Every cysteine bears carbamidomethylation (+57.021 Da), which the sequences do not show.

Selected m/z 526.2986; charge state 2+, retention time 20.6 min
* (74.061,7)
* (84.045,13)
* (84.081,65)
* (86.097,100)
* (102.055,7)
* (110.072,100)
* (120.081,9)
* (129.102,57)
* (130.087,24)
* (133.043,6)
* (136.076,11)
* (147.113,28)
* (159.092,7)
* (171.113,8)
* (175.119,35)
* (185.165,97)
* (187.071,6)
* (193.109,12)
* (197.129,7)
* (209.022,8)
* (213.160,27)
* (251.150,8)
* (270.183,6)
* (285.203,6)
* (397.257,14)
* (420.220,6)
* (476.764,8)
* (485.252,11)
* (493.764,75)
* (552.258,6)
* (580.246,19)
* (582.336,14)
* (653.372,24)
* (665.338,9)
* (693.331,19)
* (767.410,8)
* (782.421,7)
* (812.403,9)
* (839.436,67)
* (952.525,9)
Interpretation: VLGEAGQHIK
Estimated confidence: high
PTMs: none | Formula: C46H78N14O14 | Precursor error: +0.4 ppm | Explained intensity: 72% | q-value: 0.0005 | Protein: Pyruvate kinase (M513_08940, A0A085NLR1) | Protein's organism: Trichuris suis | Order not fixed by the main ion series: G6-Q7, H8-I9
Explained peaks: E-H2O immonium = 84.045, K-NH3 immonium = 84.081, L/I immonium = 86.097, E immonium = 102.055, H immonium = 110.072, y1-H2O = 129.102, y1-NH3 = 130.087, y1 = 147.113, internal LG = 171.113, a2 = 185.165, internal GE = 187.071, b2 = 213.160, internal HI = 251.150, b3 = 270.183, y3 = 397.257, y8(2+) = 420.220, y9(2+) = 476.764, y5 = 582.336, y6 = 653.372, y7 = 782.421, y8 = 839.436, y9 = 952.525

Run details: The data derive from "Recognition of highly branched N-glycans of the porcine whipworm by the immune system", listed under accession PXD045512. The sample was sourced from Trichuris suis. The protease used was trypsin. The instrument used was Q Exactive.